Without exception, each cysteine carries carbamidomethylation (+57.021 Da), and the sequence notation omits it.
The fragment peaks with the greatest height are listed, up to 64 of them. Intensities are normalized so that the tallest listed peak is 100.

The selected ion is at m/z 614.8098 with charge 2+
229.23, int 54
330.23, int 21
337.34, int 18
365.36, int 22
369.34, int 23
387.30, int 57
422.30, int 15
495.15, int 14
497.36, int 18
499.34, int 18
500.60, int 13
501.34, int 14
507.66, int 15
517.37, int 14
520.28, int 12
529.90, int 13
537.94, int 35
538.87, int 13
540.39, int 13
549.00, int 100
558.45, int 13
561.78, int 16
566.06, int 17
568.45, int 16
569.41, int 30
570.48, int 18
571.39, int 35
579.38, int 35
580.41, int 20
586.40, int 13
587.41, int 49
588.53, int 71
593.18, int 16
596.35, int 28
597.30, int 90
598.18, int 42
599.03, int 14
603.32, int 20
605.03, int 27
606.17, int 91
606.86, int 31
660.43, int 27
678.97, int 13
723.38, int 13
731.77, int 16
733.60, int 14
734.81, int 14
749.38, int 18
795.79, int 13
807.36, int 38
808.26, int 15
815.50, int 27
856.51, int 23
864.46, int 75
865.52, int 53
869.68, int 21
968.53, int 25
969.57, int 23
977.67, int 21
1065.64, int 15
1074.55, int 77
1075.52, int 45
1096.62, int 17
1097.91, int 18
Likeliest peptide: GPPLGFYHVQN (almost certain, 99%)
Mods: none
Elemental formula: C58H81N15O15
Theoretical neutral mass: 1227.6037 Da
Backbone bonds with an ion: 9 of 10
Cleavage: one end was not made by the enzyme
Order not fixed by the main ion series: H8-V9
Interpreted peaks: 497.36 = y4; 660.43 = y5 +Y; 807.36 = y6 +F; 864.46 = y7 +G; 977.67 = y8 +L; 1074.55 = y9 +P; 537.94 = y9 2+; 586.40 = y10 2+ +P; 365.36 = b4; 422.30 = b5 +G; 569.41 = b6 +F; 968.53 = b9 +YHV; 1096.62 = b10 +Q; 549.00 = b10 2+; 337.34 = a4; 606.17 = p-H2O 2+; 808.26 = y6 iso1; 865.52 = y7 iso1; 1075.52 = y9 iso1

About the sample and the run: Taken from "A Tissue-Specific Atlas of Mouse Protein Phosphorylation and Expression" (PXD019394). Organism: Mus musculus. Sample conditions: run type: fraction series; material: brain; extract: whole proteome, in-gel tryptic digest; fraction: 3. Cleaved with trypsin. Which instrument and fragmentation? LTQ Orbitrap and CID. Fragments were measured at unit resolution, so match them within 0.5 m/z.